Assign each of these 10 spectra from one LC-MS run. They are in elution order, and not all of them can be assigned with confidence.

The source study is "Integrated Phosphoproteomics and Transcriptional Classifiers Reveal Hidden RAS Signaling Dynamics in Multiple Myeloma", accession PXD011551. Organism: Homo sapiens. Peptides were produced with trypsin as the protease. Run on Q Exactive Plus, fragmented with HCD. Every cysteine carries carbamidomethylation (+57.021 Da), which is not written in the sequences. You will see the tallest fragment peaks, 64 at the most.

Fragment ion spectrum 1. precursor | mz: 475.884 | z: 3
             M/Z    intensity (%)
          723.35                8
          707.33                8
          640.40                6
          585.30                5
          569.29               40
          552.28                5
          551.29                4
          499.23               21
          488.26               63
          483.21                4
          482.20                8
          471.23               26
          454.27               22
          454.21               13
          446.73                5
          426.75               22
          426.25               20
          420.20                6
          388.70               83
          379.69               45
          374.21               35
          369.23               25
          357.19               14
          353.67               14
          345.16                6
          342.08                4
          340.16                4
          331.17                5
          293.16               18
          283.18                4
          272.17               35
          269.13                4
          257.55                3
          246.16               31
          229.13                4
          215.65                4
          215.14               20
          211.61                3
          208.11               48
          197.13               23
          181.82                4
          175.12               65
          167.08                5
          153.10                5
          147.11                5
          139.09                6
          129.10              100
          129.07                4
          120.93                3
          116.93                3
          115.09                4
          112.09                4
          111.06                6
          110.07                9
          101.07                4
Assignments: y1 at 175.12, y2 at 246.16, y3 at 374.21, y4 at 488.26, y5^2 at 293.16, y3-NH3 at 357.19, y4-NH3 at 471.23, b5-H2O at 569.29, a2 at 215.14, int(PNQ) at 340.16, Imm-Q at 101.07, Imm-R-NH3 at 112.09
Sequence: ELKTDS(+79.97)SPNQAR
Confidence in the match: very weak, 35%
Close rivals: ELKTDSS(+79.97)PNQAR (very weak, 30%); ELKT(+79.97)DSSPNQAR (very weak, 20%)
Same sequence; the site is what is uncertain.
Protein: Polypyrimidine tract-binding protein 1 (PTBP1, P26599); Location: 135-146

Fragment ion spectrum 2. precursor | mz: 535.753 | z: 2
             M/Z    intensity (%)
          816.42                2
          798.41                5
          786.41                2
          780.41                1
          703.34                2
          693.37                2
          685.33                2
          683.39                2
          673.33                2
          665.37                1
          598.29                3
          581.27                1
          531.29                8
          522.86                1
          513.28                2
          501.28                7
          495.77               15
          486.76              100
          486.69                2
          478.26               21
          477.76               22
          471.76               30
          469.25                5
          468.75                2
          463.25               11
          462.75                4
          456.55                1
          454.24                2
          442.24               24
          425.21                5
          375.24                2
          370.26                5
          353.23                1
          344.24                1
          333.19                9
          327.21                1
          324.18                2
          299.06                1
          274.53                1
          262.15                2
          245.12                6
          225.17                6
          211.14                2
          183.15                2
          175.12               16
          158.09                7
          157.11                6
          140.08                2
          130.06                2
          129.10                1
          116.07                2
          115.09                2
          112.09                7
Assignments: y1 at 175.12, y2 at 262.15, y3 at 375.24, b3 at 327.21, b4 at 442.24, y1-H2O at 157.11, y1-NH3 at 158.09, y2-NH3 at 245.12, y5-H3PO4 at 531.29, y7-H3PO4 at 703.34, y8-H3PO4 at 816.42, b4-NH3 at 425.21, b8-H3PO4 at 798.41, parent-H3PO4^2 at 486.76, Imm-R-NH3 at 112.09
Sequence: RLGDS(+79.97)SLSR
Confidence in the match: weak, 60%
Close rivals: RLGDSS(+79.97)LSR (weak, 40%)
Same sequence; the site is what is uncertain.
Protein: Eukaryotic translation initiation factor 3 subunit A (EIF3A, Q14152); Location: 877-885

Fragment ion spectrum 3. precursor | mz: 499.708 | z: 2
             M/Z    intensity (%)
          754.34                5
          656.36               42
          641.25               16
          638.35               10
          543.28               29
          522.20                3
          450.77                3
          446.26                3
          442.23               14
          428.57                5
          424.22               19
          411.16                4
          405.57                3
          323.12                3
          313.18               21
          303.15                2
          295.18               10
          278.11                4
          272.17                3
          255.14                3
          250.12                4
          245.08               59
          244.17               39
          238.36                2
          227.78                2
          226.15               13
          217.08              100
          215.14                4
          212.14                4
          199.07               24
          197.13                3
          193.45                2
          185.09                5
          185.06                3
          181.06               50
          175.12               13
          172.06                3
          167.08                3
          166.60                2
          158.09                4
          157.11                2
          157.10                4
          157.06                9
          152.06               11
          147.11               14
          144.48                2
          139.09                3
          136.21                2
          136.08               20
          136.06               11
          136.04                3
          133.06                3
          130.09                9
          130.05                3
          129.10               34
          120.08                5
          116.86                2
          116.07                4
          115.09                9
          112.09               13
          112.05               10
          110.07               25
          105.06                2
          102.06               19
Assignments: y1 at 147.11, y2 at 244.17, y3 at 411.16, y5 at 641.25, y6 at 754.34, b2 at 245.08, y1-H2O at 129.10, y1-NH3 at 130.09, y2-H2O at 226.15, y3-H3PO4 at 313.18, y4-H3PO4 at 442.23, y4-H2O at 522.20, y5-H3PO4 at 543.28, y6-H3PO4 at 656.36, a2 at 217.08, int(LT-H2O) at 197.13, int(LT) at 215.14, Imm-E at 102.06
Sequence: DELTES(+79.97)PK
Confidence in the match: very strong, 99%
Close rivals: -
Chemical formula: C38H64N9O20P; Share of listed intensity explained: 56%; Protein: SERPINE1 mRNA-binding protein 1 (SERBP1, Q8NC51); Location: 229-236

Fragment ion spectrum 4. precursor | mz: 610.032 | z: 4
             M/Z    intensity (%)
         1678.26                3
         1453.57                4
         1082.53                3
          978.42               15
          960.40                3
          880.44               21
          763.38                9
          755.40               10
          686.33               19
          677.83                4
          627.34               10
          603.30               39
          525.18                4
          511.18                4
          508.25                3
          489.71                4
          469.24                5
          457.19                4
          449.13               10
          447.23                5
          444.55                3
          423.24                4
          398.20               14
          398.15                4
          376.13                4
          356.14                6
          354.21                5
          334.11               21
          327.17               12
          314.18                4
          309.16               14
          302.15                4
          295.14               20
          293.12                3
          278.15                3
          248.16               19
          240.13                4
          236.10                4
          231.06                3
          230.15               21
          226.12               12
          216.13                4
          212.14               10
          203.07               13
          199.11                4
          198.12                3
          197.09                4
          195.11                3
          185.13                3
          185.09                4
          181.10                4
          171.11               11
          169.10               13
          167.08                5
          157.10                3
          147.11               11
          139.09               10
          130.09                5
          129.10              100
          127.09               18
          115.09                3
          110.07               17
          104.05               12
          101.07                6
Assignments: y1 at 147.11, y2 at 248.16, y5 at 603.30, y5^2 at 302.15, y8 at 978.42, y8^2 at 489.71, y11^3 at 444.55, b2 at 230.15, b6 at 627.34, b6^2 at 314.18, b8 at 755.40, y1-H2O at 129.10, y1-NH3 at 130.09, y6-H3PO4 at 686.33, y8-H3PO4 at 880.44, y8-H2O at 960.40, b2-H2O at 212.14, int(AGP) at 226.12, int(PTQ-H2O) at 309.16, int(PTQ) at 327.17, int(PQK) at 354.21, int(PEE) at 356.14, int(PPT(+79.97)) at 376.13, int(PTQA) at 398.20, int(PEET) at 457.19, int(PTQAA) at 469.24, Imm-Q at 101.07
Sequence: TKPTQAAGPSS(+79.97)PQKPPT(+79.97)PEETK
Confidence in the match: moderate, 65%
Close rivals: TKPTQAAGPS(+79.97)SPQKPPT(+79.97)PEETK (very weak, 20%)
Same sequence; the site is what is uncertain.
Protein: DNA repair protein XRCC1 (XRCC1, P18887); Location: 437-458

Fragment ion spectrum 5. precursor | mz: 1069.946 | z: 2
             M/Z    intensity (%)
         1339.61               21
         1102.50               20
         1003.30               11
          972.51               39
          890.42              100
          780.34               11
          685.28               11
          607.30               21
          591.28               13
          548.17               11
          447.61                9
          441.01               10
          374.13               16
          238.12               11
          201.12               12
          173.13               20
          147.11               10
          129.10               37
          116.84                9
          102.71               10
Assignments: y1 at 147.11, y7 at 607.30, y10 at 890.42, y12 at 1102.50, b2 at 201.12, y1-H2O at 129.10, y15-H3PO4 at 1339.61, b7-NH3 at 685.28, a2 at 173.13, int(SDNG) at 374.13, int(PGT(+79.97)PD) at 548.17
Sequence: SLSDNGQPGT(+79.97)PDPADSGGTSAK
Confidence in the match: strong, 90%
Close rivals: -
Chemical formula: C82H132N25O40P; Share of listed intensity explained: 70%; Protein: Small subunit processome component 20 homolog (UTP20, O75691); Location: 1732-1753

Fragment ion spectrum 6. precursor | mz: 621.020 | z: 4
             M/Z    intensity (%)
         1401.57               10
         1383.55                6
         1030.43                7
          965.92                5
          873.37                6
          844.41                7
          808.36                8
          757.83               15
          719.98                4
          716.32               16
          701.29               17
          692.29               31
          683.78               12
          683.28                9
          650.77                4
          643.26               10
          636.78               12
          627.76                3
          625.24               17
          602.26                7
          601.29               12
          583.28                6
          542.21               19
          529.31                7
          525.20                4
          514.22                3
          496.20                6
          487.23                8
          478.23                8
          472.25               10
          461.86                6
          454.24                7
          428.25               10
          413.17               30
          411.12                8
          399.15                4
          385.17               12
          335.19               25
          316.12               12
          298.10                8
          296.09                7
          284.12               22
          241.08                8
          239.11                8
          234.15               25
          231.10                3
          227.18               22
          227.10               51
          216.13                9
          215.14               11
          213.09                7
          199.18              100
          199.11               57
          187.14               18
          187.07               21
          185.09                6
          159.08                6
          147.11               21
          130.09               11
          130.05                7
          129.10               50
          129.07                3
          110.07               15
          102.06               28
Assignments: y1 at 147.11, y2 at 234.15, y3 at 335.19, y4 at 472.25, y5 at 601.29, y6 at 716.32, y7 at 844.41, y8^2 at 487.23, y10^2 at 602.26, b2 at 227.18, y1-H2O at 129.10, y1-NH3 at 130.09, y2-H2O at 216.13, y4-H2O at 454.24, y5-H2O at 583.28, y8-H2O^2 at 478.23, y11-H3PO4^2 at 636.78, y12-H3PO4 at 1401.57, y12-H3PO4^2 at 701.29, y13-H3PO4^2 at 757.83, y14-H3PO4^2 at 808.36, y17-H3PO4^2 at 965.92, y18-H3PO4^2 at 1030.43, a2 at 199.18, int(EG-CO) at 159.08, int(EG) at 187.07, int(TL-CO) at 187.14, int(PE-CO) at 199.11, int(ET-H2O) at 213.09, int(TL) at 215.14, int(PE) at 227.10, int(ET) at 231.10, int(HT) at 239.11, int(PEG) at 284.12, int(EGE-H2O) at 298.10, int(EGE) at 316.12, int(PEGE) at 413.17, int(PEGEE) at 542.21, int(PEGEET) at 643.26, Imm-E at 102.06, Imm-H at 110.07
Sequence: LLPEGEETLES(+79.97)DDEKDEHTSK
Confidence in the match: very strong, 99%
Close rivals: -
Chemical formula: C99H158N25O47P; Share of listed intensity explained: 80%; Protein: UPF0690 protein C1orf52 (C1orf52, Q8N6N3); Location: 148-168

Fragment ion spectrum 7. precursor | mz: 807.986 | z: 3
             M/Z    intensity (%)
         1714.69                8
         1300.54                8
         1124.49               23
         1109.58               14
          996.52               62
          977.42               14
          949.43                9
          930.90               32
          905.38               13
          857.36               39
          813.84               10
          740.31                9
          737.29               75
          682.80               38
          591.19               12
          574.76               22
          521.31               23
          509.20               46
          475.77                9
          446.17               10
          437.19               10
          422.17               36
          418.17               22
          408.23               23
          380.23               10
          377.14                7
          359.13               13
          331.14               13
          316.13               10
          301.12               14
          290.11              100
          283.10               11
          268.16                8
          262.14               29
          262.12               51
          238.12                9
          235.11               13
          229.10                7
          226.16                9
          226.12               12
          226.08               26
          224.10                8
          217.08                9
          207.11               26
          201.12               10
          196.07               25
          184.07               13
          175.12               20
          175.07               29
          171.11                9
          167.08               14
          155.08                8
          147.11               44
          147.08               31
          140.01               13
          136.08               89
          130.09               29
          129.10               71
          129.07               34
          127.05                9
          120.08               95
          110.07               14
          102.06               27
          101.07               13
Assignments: y1 at 147.11, y2 at 262.14, y3 at 422.17, y4 at 509.20, y6 at 737.29, y8 at 905.38, y10^2 at 574.76, y12^2 at 682.80, y13^2 at 740.31, y14^2 at 813.84, y15^2 at 857.36, y16^2 at 930.90, b2 at 175.07, y1-H2O at 129.10, y1-NH3 at 130.09, b4-H3PO4 at 301.12, a2 at 147.08, int(FS-CO) at 207.11, int(DT) at 217.08, int(PM) at 229.10, int(FS) at 235.11, int(PMS) at 316.13, int(PMSCD) at 591.19, Imm-F at 120.08, Imm-Y at 136.08
Sequence: SSS(+79.97)GYFSFDTDRSPAPMSCDK
Confidence in the match: strong, 85%
Close rivals: SS(+79.97)SGYFSFDTDRSPAPMSCDK (very weak, 5%); S(+79.97)SSGYFSFDTDRSPAPMSCDK (very weak, 5%)
Same sequence; the site is what is uncertain.
Chemical formula: C98H145N26O40PS2; Share of listed intensity explained: 54%; Protein: Bcl-2-like protein 11 (BCL2L11, O43521); Location: 92-112

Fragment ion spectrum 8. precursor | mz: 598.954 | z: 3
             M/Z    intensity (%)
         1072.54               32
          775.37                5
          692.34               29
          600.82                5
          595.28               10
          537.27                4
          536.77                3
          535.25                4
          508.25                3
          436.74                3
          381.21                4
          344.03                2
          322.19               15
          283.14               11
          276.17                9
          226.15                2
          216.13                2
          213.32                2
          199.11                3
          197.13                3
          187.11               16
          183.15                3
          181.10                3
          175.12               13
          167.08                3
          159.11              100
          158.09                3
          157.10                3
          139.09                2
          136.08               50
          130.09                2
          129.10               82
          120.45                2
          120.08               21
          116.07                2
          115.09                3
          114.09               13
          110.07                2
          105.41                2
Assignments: y1 at 175.12, y2 at 322.19, y4 at 508.25, y5 at 595.28, y6 at 692.34, b2 at 187.11, y1-NH3 at 158.09, y7-H3PO4 at 775.37, y10-H3PO4 at 1072.54, y10-H3PO4^2 at 536.77, y11-H3PO4^2 at 600.82, a2 at 159.11, int(KP) at 226.15, int(FK) at 276.17, Imm-F at 120.08, Imm-Y at 136.08, y10-H3PO4^2 M+1 at 537.27
Sequence: SVYFKPSLT(+79.97)PSGEFR
Confidence in the match: strong, 90%
Close rivals: SVYFKPS(+79.97)LTPSGEFR (very weak, 5%)
Same sequence; the site is what is uncertain.
Chemical formula: C80H120N19O26P; Share of listed intensity explained: 67%; Protein: Nuclear pore complex protein Nup153 (NUP153, P49790); Location: 380-394

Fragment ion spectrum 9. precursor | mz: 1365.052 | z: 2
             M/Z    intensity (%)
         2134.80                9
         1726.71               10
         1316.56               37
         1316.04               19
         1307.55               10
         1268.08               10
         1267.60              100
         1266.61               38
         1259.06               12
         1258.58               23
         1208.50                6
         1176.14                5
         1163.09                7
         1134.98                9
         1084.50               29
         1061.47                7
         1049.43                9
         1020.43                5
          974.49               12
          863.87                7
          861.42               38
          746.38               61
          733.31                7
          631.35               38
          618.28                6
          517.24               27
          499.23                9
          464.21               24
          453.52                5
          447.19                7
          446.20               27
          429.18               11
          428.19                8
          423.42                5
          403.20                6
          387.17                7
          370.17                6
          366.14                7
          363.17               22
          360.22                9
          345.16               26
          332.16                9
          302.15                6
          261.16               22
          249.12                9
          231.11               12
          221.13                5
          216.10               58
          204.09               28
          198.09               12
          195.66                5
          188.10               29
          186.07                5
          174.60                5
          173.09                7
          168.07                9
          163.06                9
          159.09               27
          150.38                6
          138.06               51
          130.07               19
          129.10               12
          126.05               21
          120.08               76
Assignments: y2 at 261.16, y3 at 360.22, y5 at 631.35, y6 at 746.38, y7 at 861.42, y8 at 974.49, y10 at 1266.61, y14 at 1726.71, y14^2 at 863.87, b2 at 216.10, b3 at 363.17, b4 at 464.21, y1-H2O at 129.10, y19-H3PO4^2 at 1134.98, y20-H3PO4^2 at 1208.50, y21-H3PO4^2 at 1259.06, b2-H2O at 198.09, b3-H2O at 345.16, b4-H2O at 446.20, b4-NH3 at 447.19, b5-H2O at 517.24, a2 at 188.10, parent-H3PO4^2 at 1316.04, int(TA) at 173.09, int(TF-CO) at 221.13, int(TF-H2O) at 231.11, int(TF) at 249.12, Imm-F at 120.08, Imm-W at 159.09
Sequence: NTFTAWS(+79.97)DEESDYEIDDRDVNK
Confidence in the match: moderate, 70%
Close rivals: NTFTAWSDEES(+79.97)DYEIDDRDVNK (very weak, 30%)
Same sequence; the site is what is uncertain.
Protein: La-related protein 1 (LARP1, Q6PKG0); Location: 621-642

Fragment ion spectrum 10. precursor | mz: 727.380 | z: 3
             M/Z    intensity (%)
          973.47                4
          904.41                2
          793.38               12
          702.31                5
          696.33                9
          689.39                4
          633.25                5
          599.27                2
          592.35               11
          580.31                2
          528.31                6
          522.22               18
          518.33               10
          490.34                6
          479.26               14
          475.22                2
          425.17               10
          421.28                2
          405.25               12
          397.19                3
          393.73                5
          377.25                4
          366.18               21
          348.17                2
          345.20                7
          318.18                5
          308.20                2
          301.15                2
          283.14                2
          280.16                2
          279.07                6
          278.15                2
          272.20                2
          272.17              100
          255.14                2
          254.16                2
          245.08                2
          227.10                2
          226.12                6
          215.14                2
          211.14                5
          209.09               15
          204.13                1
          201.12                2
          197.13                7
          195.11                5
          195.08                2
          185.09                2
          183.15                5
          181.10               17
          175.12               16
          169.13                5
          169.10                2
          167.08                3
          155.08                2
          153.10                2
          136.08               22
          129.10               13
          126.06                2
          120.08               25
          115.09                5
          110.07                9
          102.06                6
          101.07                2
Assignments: y1 at 175.12, y2 at 272.17, y5 at 599.27, y6 at 696.33, y7 at 793.38, y7^2 at 397.19, b3 at 366.18, b4 at 479.26, b5 at 592.35, b6 at 689.39, b6^2 at 345.20, b7^2 at 393.73, y2-H2O at 254.16, y2-NH3 at 255.14, y9-H3PO4 at 973.47, b3-H2O at 348.17, a2 at 201.12, int(LP-CO) at 183.15, int(PP) at 195.11, int(LP) at 211.14, int(PT(+79.97)) at 279.07, int(LPP) at 308.20, int(LPPP) at 405.25, int(ILPP) at 421.28, int(PPDD) at 425.17, int(PPPLI) at 518.33, int(PPPDD) at 522.22, Imm-H at 110.07
Sequence: DLHILPPPLIPT(+79.97)PPPDDPR
Confidence in the match: very strong, 99%
Close rivals: -
Chemical formula: C98H155N24O30P; Share of listed intensity explained: 61%; Protein: Sorting nexin-15 (SNX15, Q9NRS6); Location: 137-155